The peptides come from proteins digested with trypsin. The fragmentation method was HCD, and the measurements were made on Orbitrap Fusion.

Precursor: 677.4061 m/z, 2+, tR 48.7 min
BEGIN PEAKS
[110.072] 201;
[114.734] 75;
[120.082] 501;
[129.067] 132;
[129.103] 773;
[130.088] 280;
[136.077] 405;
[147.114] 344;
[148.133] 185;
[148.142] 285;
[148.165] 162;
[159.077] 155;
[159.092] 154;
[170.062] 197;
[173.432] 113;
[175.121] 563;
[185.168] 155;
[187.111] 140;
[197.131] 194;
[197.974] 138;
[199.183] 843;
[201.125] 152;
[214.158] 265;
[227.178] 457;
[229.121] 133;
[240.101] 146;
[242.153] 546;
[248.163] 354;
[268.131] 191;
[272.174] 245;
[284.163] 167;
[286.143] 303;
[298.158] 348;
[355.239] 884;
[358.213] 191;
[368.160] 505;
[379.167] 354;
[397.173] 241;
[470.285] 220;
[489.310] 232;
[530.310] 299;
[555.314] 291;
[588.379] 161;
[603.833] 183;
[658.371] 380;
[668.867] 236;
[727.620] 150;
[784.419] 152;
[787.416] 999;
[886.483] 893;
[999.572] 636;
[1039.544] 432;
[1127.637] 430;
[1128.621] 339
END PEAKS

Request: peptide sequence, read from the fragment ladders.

At charge 2+, a precursor m/z of 677.4061 gives a neutral mass of 1352.798 Da.

y ladder from the C-terminus, baseline water + proton = 19.018:
y1 175.121: +156.103 = R
y ion 530.310: +355.189 = unidentified residues
y ion 658.371: +128.061 = Q
y ion 787.416: +129.045 = E
y ion 886.483: +99.067 = V
y ion 999.572: +113.089 = L/I
y ion 1127.637: +128.065 = Q
Gap from the last y ion to MH+: 226.17 = perhaps L/I + L/I

b ions, from the N-terminus, starting at a proton (1.007):
b2 227.178: +226.171 = perhaps L/I + L/I
b3 355.239: +128.061 = Q

The steps fix [226.171 Da]QLVEQ[355.189 Da]R, where a mass stands for residues that they leave open. L is written for L/I.

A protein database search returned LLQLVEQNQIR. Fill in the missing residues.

LL accounts for the 226.171 gap (calc. 226.168).
NQI accounts for the 355.189 gap (calc. 355.186).
Total: 1352.778 Da calculated, 1352.798 Da from the precursor.

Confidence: 99%
Assigned peaks: 787.416 = y6; 886.483 = y7; 355.239 = b3; 199.183 = a2; 999.572 = y8; 175.121 = y1; 227.178 = b2; 1127.637 = y9; 658.371 = y5; 530.310 = y4; 555.314 = y9-H2O^2